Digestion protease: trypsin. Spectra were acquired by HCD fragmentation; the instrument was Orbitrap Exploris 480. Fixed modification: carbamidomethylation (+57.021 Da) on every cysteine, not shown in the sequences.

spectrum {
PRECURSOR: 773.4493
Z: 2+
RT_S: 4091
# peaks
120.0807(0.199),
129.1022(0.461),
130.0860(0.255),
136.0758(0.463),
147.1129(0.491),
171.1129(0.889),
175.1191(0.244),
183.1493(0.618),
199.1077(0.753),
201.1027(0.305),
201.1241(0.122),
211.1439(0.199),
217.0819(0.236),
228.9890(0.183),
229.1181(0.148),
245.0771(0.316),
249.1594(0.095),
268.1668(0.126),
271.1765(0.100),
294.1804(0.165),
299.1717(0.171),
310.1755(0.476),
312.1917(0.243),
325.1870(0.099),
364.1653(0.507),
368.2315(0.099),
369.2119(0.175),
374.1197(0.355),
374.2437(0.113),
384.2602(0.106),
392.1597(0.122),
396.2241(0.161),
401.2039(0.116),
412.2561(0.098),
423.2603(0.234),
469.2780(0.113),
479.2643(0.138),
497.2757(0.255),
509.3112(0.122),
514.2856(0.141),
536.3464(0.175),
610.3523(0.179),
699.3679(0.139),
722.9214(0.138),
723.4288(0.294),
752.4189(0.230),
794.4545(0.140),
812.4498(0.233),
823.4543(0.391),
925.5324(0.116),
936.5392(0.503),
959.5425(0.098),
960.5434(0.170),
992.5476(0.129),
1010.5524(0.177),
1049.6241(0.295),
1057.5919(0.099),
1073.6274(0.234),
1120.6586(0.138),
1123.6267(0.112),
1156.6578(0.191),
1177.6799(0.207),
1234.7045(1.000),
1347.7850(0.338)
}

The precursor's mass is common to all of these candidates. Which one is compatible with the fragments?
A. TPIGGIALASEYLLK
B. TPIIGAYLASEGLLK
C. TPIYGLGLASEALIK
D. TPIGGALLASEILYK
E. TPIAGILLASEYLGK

D, namely TPIGGALLASEILYK. The counts of b and y ions that match are 16 for A, 7 for B, 6 for C, 20 for D and 7 for E.

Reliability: 99%
Assigned peaks: 1234.7045 = y12, 171.1129 = a2, 199.1077 = b2, 183.1493 = internal PI-CO, 936.5392 = y8, 147.1129 = y1, 310.1755 = y2, 136.0758 = imm. Y, 129.1022 = y1-H2O, 823.4543 = y7, 1347.7850 = y13, 1049.6241 = y9, 497.2757 = b6, 130.0860 = y1-NH3, 312.1917 = b3, 217.0819 = internal SE, 423.2603 = y3, 752.4189 = y6, 1177.6799 = y11, 211.1439 = internal PI, 610.3523 = b7, 1010.5524 = b11, 536.3464 = y4, 369.2119 = b4, 299.1717 = internal IGGA, 294.1804 = b3-H2O, 396.2241 = internal PIGGA, 479.2643 = b6-H2O, 722.9214 = y14(2+), 1120.6586 = y10, 992.5476 = b11-H2O, 268.1668 = internal PIG, 509.3112 = internal PIGGAL, 401.2039 = internal LASE, 469.2780 = a6, 1123.6267 = b12, 325.1870 = internal PIGG